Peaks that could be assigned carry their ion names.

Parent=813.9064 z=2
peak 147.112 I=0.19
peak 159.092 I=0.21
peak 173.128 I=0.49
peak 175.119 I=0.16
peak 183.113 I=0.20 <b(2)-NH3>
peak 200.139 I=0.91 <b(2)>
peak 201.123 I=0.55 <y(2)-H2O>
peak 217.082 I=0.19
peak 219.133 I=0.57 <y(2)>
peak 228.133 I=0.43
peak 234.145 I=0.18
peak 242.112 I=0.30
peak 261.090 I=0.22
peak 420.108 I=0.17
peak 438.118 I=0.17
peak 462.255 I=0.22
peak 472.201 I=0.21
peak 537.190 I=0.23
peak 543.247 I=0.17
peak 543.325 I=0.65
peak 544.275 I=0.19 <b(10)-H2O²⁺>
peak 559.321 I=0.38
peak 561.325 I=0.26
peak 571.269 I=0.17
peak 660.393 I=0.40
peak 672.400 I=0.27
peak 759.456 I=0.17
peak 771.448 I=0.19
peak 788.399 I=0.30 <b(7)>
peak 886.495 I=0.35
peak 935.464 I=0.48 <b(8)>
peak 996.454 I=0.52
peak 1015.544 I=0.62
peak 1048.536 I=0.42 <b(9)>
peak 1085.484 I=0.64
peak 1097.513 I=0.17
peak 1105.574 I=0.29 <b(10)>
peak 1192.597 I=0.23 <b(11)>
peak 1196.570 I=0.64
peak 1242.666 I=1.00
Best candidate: KATVQMEFLGSSETV - very high, 99%
Error: +0.7 ppm
Explained intensity: 29%
Bond coverage: 7 of 14
Residues whose order the peaks leave open: K1-A2, T3-E7, S12-E13, T14-V15

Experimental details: The biological source of the sample is Rattus norvegicus. Experimental condition: material: beta cell line (insulinoma cells); extract: anti-FLAG co-immunoprecipitate, on-bead tryptic digest. The peptides result from digestion with trypsin. Tandem mass spectra were obtained on Q Exactive by means of HCD fragmentation.